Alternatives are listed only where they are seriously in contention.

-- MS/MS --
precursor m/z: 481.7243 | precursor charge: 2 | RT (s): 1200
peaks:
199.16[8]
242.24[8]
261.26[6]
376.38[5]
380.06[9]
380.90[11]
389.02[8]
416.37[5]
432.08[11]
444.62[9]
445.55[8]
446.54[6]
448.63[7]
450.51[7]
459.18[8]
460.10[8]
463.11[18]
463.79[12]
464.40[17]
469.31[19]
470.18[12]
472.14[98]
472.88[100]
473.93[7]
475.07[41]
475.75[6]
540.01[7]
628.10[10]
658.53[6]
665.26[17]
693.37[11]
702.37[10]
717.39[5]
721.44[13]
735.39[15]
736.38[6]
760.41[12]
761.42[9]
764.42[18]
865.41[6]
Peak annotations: 261.26 is y(2) +NK | 376.38 is y(3) +D | 665.26 is y(6) +SSD | 764.42 is y(7) +V | 865.41 is y(8) +T | 199.16 is b(2) +PT | 702.37 is b(7) | 472.88 is p-H2O^2
Proposed sequence: PTVSSDDNK (prob. 0.99)
Molecular formula: C38H63N11O18; Calculated monoisotopic mass: 961.4353 Da; Backbone bonds with an ion: 5 of 8; Protein match: Mitochondria-eating protein C-terminal domain-containing protein (A0A8W8KSA7); Position in protein: 616-624; Precursor neutral mass: 961.434 Da; Residues the ladder does not order: S4-D6, N8-K9

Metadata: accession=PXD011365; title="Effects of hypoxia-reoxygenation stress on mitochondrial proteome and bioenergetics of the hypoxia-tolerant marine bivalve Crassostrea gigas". Organism: Magallana gigas. Recorded for this sample: material: gill mitochondria; extract: phosphoprotein-enriched mitochondrial proteins. Proteins were subjected to digestion with trypsin. Spectra were acquired by CID fragmentation. Fragment m/z values are accurate only to about 0.5.